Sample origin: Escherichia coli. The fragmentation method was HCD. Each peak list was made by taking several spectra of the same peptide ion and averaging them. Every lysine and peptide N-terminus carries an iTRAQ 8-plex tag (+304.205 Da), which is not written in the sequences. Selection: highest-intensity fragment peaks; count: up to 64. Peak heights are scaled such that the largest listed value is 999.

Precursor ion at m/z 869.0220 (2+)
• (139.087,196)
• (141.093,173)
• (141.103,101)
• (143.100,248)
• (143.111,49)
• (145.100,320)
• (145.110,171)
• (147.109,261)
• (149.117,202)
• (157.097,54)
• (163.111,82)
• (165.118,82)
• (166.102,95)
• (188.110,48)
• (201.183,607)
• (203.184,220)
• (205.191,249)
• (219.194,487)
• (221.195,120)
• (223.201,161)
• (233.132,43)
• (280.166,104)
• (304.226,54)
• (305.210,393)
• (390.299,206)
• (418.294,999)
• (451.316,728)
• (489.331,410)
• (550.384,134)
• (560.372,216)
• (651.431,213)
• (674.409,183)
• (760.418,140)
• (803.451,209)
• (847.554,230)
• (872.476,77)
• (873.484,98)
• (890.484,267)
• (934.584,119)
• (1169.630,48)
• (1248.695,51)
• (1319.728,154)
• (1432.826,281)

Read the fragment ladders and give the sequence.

Neutral mass 1736.029 Da (precursor m/z 869.0220, 2+).

From a start of water plus a proton (19.018), the y ions read from the C-terminal end:
y1 451.316: +432.298 = K(+304.21)
y2 550.384: +99.068 = V
y3 651.431: +101.047 = T
y5 847.554: +196.123 = a gap that could be P + V
y6 934.584: +87.030 = S
y 1248.695: +314.111 = an unread stretch
y 1319.728: +71.033 = A
Last y ion to whole peptide (MH+): 417.31 = L/I with the terminal +304.21

Reading the b ions from the N-terminus, with a proton (1.007) as the start:
b1 418.294: +417.287 = L/I with the terminal +304.21
b2 489.331: +71.037 = A
b3 560.372: +71.041 = A
b4 674.409: +114.037 = N
b5 803.451: +129.042 = E
b6 890.484: +87.033 = S

Result: LAANES[196.123]TVK, incomplete where a mass is shown. Leu and Ile weigh the same, so both are written L.

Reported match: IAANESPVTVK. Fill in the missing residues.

PV accounts for the 196.123 gap (calc. 196.121).
Peptide mass: 1736.029 Da (calculated).

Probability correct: 99%
Fragment matches:
cleaved tag: 305.210
a1+: 390.299
b1+: 418.294
y1+: 451.316
b2+: 489.331
y2+: 550.384
b3+: 560.372
y3+: 651.431
b4+: 674.409
b5+: 803.451
y5+: 847.554
b6-H2O+: 872.476
b6+: 890.484
y6+: 934.584
b9-H2O+: 1169.630
y9+: 1248.695
y10+: 1319.728